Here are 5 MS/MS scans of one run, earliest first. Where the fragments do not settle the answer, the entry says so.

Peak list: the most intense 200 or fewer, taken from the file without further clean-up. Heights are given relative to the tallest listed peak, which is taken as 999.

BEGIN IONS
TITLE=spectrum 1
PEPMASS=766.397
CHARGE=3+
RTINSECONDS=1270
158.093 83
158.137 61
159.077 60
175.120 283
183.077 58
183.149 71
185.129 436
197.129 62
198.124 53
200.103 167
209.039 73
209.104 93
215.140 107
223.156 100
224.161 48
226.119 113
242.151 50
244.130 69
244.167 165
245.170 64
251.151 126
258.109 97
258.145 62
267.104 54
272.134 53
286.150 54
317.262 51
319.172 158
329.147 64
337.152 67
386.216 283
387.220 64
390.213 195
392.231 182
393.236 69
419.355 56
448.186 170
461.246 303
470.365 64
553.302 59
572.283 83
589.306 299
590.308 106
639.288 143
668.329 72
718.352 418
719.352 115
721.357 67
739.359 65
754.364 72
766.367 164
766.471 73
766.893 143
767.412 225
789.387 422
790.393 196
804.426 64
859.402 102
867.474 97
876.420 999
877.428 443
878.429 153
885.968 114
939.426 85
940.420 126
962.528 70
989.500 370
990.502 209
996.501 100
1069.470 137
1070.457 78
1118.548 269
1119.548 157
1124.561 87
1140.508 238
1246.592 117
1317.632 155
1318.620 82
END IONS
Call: ALED(-h2o)EKAKLAQELSAEQAAGSR, probability 60% / ALEDE(-h2o)KAKLAQELSAEQAAGSR, probability 15% / ALE(-h2o)DEKAKLAQELSAEQAAGSR, probability 15% / other, probability 10%
Protein match: OmpA-like domain-containing protein (NITMOv2_2507, A0A0K2GD97); Precursor neutral mass: 2296.169 Da
Explained peaks for the first candidate:
y1-NH3	158.093
SA internal	159.077
y1	175.120
b2	185.129
AQ internal	200.103
QE internal	258.109
EK internal	258.145
y6-H2O 2+	286.150
y3	319.172
AQE internal	329.147
y4	390.213
y5	461.246
y6-NH3	572.283
y6	589.306
y6 isotope	590.308
b6	668.329
y7	718.352
y7 isotope	719.352
b7-H2O	721.357
b7	739.359
y8	789.387
y8 isotope	790.393
y9-NH3	859.402
b8	867.474
y9	876.420
y9 isotope	877.428
y9 2nd isotope	878.429
b9-H2O	962.528
y10	989.500
y10 isotope	990.502
y11	1118.548
y11 isotope	1119.548
y12	1246.592
y13	1317.632

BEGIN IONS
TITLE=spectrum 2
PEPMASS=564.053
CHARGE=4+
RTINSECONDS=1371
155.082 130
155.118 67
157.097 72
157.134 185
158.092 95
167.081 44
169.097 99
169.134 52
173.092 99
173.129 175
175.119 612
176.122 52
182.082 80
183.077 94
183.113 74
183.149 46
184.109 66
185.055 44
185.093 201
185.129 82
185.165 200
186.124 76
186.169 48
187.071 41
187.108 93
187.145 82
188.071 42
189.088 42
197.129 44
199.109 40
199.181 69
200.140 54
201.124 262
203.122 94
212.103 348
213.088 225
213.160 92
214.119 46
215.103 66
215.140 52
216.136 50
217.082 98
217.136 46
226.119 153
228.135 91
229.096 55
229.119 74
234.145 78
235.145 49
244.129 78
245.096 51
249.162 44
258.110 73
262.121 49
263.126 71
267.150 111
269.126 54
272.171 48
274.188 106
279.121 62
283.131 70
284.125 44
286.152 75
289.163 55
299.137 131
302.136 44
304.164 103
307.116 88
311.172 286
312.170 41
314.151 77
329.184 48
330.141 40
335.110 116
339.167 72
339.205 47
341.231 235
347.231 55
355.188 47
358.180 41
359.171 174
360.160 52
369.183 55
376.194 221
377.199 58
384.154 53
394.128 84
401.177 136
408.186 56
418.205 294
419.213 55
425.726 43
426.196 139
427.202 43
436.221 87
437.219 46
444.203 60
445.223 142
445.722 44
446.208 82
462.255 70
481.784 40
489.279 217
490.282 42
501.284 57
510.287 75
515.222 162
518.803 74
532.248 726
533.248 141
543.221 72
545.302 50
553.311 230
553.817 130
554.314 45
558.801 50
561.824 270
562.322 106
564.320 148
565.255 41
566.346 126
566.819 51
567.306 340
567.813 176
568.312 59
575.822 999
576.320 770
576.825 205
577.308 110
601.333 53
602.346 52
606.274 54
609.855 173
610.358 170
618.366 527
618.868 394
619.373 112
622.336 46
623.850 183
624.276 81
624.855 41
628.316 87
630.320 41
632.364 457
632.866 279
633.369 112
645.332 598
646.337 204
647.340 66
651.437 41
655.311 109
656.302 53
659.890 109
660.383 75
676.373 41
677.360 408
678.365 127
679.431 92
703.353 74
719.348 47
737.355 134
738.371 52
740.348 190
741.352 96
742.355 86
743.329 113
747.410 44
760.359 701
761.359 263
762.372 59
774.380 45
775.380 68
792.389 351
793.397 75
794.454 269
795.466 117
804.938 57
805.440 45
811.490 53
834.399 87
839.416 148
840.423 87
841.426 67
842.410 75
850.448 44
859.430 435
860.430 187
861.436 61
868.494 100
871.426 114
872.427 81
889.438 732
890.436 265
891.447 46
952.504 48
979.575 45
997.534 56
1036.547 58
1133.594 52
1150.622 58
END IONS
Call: ALRPQIDK(cam)GNIMVDLNNER, probability 70% / other, probability 30%
Precursor neutral mass: 2252.183 Da
Explained peaks:
a2	157.134
y1-NH3	158.092
y1	175.119
y1 isotope	176.122
b2	185.129
VD-CO internal	187.108
NI-CO internal	200.140
ID-CO internal	201.124
VD internal	215.103
PQ internal	226.119
NI internal	228.135
NN internal	229.096
ID internal	229.119
y2-H2O	286.152
y2	304.164
PQI internal	339.205
b3	341.231
y3-NH3	401.177
y3	418.205
y3 isotope	419.213
b9-NH3 2+	510.287
y4-NH3	515.222
b9 2+	518.803
y4	532.248
y4 isotope	533.248
b5	566.346
b10-H2O 2+	566.819
b10-NH3 2+	567.306
b10-NH3 2+ isotope	567.813
b10-NH3 2+ 2nd isotope	568.312
b10 2+	575.822
b10 2+ isotope	576.320
b10 2+ 2nd isotope	576.825
b11-NH3 2+	623.850
b11 2+	632.364
b11 2+ isotope	632.866
b11 2+ 2nd isotope	633.369
y5	645.332
y5 isotope	646.337
y5 2nd isotope	647.340
b6	679.431
y6-NH3	743.329
b13 2+	747.410
y6	760.359
y6 isotope	761.359
b7	794.454
b14 2+	804.938
b14 2+ isotope	805.440
y7-NH3	842.410
y7	859.430
y7 isotope	860.430
y7 2nd isotope	861.436
b8	979.575

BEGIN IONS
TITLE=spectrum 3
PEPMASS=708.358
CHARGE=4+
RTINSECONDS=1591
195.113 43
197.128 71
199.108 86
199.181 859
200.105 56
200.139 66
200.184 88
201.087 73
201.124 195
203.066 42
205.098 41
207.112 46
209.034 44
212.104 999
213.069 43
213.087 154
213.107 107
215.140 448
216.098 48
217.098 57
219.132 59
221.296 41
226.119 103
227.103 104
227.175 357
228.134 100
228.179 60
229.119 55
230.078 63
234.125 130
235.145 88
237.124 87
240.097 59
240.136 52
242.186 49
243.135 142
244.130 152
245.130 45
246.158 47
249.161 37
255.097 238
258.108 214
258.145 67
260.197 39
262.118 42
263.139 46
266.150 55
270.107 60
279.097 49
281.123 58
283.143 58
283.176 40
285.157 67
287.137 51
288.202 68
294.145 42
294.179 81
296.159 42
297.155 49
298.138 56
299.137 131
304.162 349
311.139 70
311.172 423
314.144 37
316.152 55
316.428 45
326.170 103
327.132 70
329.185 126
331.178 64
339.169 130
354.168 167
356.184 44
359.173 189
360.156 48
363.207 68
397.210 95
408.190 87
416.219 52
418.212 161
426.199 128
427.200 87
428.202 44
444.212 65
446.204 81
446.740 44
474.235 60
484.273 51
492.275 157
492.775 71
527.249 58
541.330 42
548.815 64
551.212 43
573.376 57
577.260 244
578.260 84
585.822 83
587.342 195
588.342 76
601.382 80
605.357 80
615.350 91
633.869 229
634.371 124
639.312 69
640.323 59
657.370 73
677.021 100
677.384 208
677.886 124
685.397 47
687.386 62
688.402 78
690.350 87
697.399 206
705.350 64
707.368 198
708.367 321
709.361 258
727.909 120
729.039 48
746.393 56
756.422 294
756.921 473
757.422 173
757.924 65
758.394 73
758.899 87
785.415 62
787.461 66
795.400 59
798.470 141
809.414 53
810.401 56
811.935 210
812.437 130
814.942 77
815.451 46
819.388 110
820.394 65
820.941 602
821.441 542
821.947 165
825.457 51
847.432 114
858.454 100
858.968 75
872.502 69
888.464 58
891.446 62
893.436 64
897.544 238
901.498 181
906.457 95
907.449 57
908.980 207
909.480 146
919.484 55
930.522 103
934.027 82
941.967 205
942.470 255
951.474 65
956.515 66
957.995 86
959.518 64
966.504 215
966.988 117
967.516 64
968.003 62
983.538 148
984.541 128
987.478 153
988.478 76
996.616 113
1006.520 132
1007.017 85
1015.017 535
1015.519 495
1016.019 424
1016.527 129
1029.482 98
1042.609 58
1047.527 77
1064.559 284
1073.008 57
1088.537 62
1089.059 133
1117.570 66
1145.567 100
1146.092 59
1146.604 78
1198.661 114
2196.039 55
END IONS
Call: EAGVSPNFPDTSLSN(deam)RDVAGGGLRGLDK, probability 85% / other, probability 15%
Calculated monoisotopic mass: 2829.3893 Da; Protein match: Peptidoglycan-associated protein (pal, A0A0K2GHI3); Precursor neutral mass: 2829.403 Da
Explained peaks:
b2	201.087
b3-H2O	240.097
y2-H2O	244.130
b3	258.108
b4-H2O	339.169
b5-H2O	426.199
b5	444.212
y13 2+	657.370
y20 3+	677.021
y15 2+	758.394
y15 2+ isotope	758.899
y16 2+	814.942
y16 2+ isotope	815.451
b25 3+	819.388
y17 2+	858.454
y9	872.502
y18 2+	908.980
y18 2+ isotope	909.480
y19-NH3 2+	957.995
y19 2+	966.504
y20-NH3 2+	1006.520
y20-NH3 2+ isotope	1007.017
y20 2+	1015.017
y20 2+ isotope	1015.519
y20 2+ 2nd isotope	1016.019
y20 2+ 3rd isotope	1016.527
y11	1042.609
y21 2+	1088.537
y22 2+	1145.567

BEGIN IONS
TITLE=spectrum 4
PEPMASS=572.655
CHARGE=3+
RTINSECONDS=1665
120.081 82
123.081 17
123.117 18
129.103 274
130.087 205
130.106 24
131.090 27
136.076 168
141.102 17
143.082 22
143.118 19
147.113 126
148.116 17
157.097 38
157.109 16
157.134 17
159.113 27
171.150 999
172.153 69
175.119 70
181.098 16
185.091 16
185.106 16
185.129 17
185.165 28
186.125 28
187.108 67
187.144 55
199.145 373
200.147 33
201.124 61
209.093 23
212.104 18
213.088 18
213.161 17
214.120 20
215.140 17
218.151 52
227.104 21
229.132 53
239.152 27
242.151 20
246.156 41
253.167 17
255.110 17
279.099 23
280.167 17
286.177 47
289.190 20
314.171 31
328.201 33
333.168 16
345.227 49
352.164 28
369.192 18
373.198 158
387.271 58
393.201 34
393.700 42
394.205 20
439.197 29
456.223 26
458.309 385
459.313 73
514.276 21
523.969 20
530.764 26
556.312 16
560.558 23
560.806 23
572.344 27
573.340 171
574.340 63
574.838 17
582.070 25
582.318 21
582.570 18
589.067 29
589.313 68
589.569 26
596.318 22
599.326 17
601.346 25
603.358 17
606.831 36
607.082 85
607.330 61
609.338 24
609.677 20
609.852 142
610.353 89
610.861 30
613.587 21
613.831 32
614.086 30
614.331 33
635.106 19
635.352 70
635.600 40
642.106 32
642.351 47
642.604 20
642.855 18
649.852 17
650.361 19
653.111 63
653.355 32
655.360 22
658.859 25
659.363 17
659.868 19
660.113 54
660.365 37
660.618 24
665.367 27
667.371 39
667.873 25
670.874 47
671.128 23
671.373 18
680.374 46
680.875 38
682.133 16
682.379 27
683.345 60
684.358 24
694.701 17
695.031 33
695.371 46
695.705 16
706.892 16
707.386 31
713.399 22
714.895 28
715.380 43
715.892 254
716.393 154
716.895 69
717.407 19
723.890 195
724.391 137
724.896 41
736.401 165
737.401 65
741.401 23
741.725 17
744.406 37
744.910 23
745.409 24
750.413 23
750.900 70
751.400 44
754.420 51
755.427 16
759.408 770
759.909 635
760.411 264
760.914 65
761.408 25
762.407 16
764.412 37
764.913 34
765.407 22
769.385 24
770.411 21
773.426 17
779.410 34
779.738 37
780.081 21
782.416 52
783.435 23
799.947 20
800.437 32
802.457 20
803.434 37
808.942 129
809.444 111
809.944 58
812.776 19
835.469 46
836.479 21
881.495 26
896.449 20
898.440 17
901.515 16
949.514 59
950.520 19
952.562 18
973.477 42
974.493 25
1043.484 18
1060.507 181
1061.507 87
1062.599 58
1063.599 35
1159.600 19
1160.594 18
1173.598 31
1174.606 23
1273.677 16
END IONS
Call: VVSPGVM(diox)IVSPNTKQK, probability 35% / other, probability 65%
Precursor neutral mass: 1714.943 Da
Explained peaks:
y1-H2O	129.103
y1-NH3	130.087
y1-H2O isotope	130.106
y1-NH3 isotope	131.090
y1	147.113
y1 isotope	148.116
GV internal	157.097
VS-CO internal	159.113
a2	171.150
a2 isotope	172.153
SP internal	185.091
IV-CO internal	185.165
VS internal	187.108
b2	199.145
b2 isotope	200.147
PN internal	212.104
IV internal	213.161
b3	286.177
y10 2+	589.313
y12-NH3 2+	658.859
y12-NH3 2+ isotope	659.363
y12-NH3 2+ 2nd isotope	659.868
y12 2+	667.371
y12 2+ isotope	667.873
y13-H2O 2+	706.892
y13-NH3 2+	707.386
y13 2+	715.892
y13 2+ isotope	716.393
y13 2+ 2nd isotope	716.895
y14-H2O 2+	750.413
y14-NH3 2+	750.900
y14-NH3 2+ isotope	751.400
y14 2+	759.408
y14 2+ isotope	759.909
y14 2+ 2nd isotope	760.411
y14 2+ 3rd isotope	760.914
y15-H2O 2+	799.947
y15-NH3 2+	800.437
y7	802.457
y15 2+	808.942
y15 2+ isotope	809.444
y15 2+ 2nd isotope	809.944
y8	901.515

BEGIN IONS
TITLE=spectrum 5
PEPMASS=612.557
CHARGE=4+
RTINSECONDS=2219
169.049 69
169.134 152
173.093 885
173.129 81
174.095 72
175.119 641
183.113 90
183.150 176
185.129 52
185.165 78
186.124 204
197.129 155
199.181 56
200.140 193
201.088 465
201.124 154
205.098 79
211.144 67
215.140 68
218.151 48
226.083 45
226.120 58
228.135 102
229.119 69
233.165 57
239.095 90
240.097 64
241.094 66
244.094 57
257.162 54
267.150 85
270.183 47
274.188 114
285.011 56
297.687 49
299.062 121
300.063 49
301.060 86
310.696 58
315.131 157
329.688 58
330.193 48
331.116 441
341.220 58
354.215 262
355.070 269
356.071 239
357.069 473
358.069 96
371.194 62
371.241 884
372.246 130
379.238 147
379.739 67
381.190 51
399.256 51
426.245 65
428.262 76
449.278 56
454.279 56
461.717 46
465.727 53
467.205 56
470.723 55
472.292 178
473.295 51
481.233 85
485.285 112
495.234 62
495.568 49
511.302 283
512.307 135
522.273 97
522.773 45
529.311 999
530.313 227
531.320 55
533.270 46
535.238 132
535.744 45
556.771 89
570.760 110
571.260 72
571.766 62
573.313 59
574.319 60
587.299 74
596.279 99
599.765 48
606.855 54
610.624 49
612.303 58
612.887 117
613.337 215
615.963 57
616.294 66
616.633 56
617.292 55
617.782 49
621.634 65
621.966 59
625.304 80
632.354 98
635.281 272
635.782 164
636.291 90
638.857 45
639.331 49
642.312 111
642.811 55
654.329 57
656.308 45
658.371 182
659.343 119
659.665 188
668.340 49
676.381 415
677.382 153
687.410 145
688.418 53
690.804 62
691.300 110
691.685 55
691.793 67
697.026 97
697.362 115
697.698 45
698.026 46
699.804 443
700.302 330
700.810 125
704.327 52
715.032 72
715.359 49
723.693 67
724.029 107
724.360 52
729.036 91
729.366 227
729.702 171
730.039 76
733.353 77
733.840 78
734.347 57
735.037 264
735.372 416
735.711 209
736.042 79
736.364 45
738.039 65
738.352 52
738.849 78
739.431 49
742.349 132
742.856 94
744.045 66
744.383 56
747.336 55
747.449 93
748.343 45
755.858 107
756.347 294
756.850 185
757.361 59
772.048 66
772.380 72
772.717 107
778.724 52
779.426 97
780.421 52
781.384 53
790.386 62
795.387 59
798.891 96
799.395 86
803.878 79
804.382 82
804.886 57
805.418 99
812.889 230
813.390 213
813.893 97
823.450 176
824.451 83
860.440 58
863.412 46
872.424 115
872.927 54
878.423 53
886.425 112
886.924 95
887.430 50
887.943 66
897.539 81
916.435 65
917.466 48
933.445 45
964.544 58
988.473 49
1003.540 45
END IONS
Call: AENLLNQRYEEILFFGTPVR, carrying a calcium ion in place of two protons (+37.947 Da) at an undetermined site, probability 90%
Protein match: Putative Vitamin B12 transporter BtuB (NITMOv2_1830, A0A0K2GBC1); Precursor neutral mass: 2446.199 Da
Explained peaks:
PV-CO internal	169.134
a2	173.093
a2 isotope	174.095
y1	175.119
y3 2+	186.124
PV internal	197.129
b2	201.088
FG internal	205.098
EN-H2O internal	226.083
y4-NH3 2+	228.135
EN internal	244.094
y2-NH3	257.162
y2	274.188
b3	315.131
y6-H2O 2+	329.688
y6-H2O 2+ isotope	330.193
NLL internal	341.220
y3-NH3	354.215
y3	371.241
y3 isotope	372.246
y4-H2O	454.279
y4	472.292
y4 isotope	473.295
y5-H2O	511.302
y5-H2O isotope	512.307
y5	529.311
y5 isotope	530.313
y5 2nd isotope	531.320
b10 2+	635.281
b10 2+ isotope	635.782
y6-H2O	658.371
y6	676.381
y6 isotope	677.382
b11-H2O 2+	690.804
b11 2+	699.804
b11 2+ isotope	700.302
b11 2+ 2nd isotope	700.810
b12-H2O 2+	747.336
b12 2+	756.347
b12 2+ isotope	756.850
b13-H2O 2+	803.878
b13-H2O 2+ isotope	804.382
b13-H2O 2+ 2nd isotope	804.886
b13 2+	812.889
b13 2+ isotope	813.390
b13 2+ 2nd isotope	813.893
y7	823.450
y7 isotope	824.451
b14 2+	886.425
b14 2+ isotope	886.924
b14 2+ 2nd isotope	887.430
y14-H2O 2+	887.943
b16 2+	988.473

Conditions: Source species: Nitrospira moscoviensis. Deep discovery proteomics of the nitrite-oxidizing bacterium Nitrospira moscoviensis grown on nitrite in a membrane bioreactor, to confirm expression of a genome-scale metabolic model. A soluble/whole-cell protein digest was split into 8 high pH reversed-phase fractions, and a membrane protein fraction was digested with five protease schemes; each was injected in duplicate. The sample: strain: M-1; genome: NZ_CP011801.1; material: cells; medium: NOB mineral salts medium with nitrite; setting: membrane bioreactor, steady state; extract: membrane protein fraction (DDM solubilised). Protease for the digest: trypsin. The measurements were made on Q Exactive.